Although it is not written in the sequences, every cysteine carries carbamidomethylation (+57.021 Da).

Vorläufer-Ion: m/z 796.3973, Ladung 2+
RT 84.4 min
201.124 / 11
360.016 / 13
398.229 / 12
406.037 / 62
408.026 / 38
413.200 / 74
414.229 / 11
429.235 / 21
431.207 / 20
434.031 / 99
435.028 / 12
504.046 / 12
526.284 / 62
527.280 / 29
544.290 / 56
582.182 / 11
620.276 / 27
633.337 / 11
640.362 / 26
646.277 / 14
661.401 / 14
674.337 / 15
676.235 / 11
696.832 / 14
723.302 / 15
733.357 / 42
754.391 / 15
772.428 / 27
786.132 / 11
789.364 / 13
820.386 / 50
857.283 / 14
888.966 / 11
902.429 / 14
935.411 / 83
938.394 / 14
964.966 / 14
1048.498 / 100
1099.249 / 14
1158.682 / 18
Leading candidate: DITTLLDSLEQGMR 90%
Chemical formula: C66H114N18O25S
Error: -7.7 ppm
Intensity explained: 47%
Bond coverage: 6 of 13
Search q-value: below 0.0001
Order not shown by the fragments: D1-T4, E10-R14
Assignments:
201.124 / 11 "?"
360.016 / 13 "?"
398.229 / 12 "?"
406.037 / 62 "?"
408.026 / 38 "?"
413.200 / 74 "b4-H2O"
414.229 / 11 "?"
429.235 / 21 "?"
431.207 / 20 "b4"
434.031 / 99 "?"
435.028 / 12 "?"
504.046 / 12 "?"
526.284 / 62 "b5-H2O"
527.280 / 29 "?"
544.290 / 56 "b5"
582.182 / 11 "?"
620.276 / 27 "y5"
633.337 / 11 "?"
640.362 / 26 "?"
646.277 / 14 "?"
661.401 / 14 "?"
674.337 / 15 "?"
676.235 / 11 "?"
696.832 / 14 "?"
723.302 / 15 "?"
733.357 / 42 "y6"
754.391 / 15 "b7-H2O"
772.428 / 27 "?"
786.132 / 11 "?"
789.364 / 13 "?"
820.386 / 50 "y7"
857.283 / 14 "?"
888.966 / 11 "?"
902.429 / 14 "?"
935.411 / 83 "y8"
938.394 / 14 "?"
964.966 / 14 "?"
1048.498 / 100 "y9"
1099.249 / 14 "?"
1158.682 / 18 "?"

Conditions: Recorded for this sample: organism: Macaca fascicularis; material: sperm. The sample was digested using trypsin. Data acquired on timsTOF Pro.